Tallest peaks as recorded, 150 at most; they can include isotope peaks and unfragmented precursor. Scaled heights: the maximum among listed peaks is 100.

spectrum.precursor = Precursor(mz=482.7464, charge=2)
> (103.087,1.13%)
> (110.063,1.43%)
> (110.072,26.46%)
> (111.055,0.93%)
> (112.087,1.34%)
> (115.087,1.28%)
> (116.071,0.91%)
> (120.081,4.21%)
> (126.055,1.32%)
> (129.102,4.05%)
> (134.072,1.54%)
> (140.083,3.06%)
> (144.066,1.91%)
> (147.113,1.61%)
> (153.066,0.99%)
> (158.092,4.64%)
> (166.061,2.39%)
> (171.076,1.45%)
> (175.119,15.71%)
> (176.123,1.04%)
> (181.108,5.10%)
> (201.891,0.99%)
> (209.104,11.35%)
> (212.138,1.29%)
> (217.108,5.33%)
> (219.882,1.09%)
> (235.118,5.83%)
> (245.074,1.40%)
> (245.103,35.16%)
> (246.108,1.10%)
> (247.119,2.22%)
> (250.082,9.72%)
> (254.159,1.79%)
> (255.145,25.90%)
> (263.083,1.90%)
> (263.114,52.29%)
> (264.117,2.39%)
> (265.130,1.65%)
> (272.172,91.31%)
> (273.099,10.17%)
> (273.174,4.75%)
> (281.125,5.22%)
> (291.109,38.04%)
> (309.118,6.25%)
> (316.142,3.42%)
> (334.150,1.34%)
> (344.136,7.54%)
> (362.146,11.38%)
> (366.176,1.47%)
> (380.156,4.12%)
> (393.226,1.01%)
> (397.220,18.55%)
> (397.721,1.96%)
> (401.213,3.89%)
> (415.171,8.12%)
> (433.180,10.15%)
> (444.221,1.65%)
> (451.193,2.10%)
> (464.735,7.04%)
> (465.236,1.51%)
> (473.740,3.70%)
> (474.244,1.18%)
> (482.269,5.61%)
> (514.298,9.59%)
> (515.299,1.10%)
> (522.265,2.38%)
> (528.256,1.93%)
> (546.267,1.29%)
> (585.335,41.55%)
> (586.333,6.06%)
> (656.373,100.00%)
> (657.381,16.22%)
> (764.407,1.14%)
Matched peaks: 175.12 y1, 272.17 y2, 401.21 y3, 514.30 y4, 585.34 y5, 656.37 y6, 397.22 y7 2+, 309.12 b2, 380.16 b3, 451.19 b4, 158.09 y1-NH3, 254.16 y2-H2O, 255.15 y2-NH3, 291.11 b2-H2O, 362.15 b3-H2O, 433.18 b4-H2O, 546.27 b5-H2O, 144.07 a1, 281.13 a2, 473.74 precursor-H2O 2+, 181.11 internal HA-CO, 209.10 internal HA, 393.23 internal HAAL, 110.07 H immonium, 112.09 R-NH3 immonium, 176.12 y1 isotope, 273.17 y2 isotope, 397.72 y7 2+ isotope, 474.24 precursor-H2O 2+ isotope, 515.30 y4 isotope, 657.38 y6 isotope
Likeliest peptide: [+42.0106]-EHAALEPR
Confidence: highly likely, 85%
Modified residues: acetylation on the N-terminus
Elemental formula: C41H65N13O14
Precursor mass error: +0.9 ppm
Matched intensity: 69%
Backbone bonds with an ion: 7 of 7
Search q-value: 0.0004
Protein match: Aconitate hydratase, mitochondrial (ACO2, Q99798)
Position in protein: 672-679

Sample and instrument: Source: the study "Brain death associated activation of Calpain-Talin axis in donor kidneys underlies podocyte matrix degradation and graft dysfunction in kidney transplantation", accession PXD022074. Sample species: Homo sapiens. Experimental condition: run type: fraction series; material: kidney cortex biopsy, pooled; fraction: gel slice 09. Proteolysis: trypsin. For these measurements the instrument was Q Exactive HF.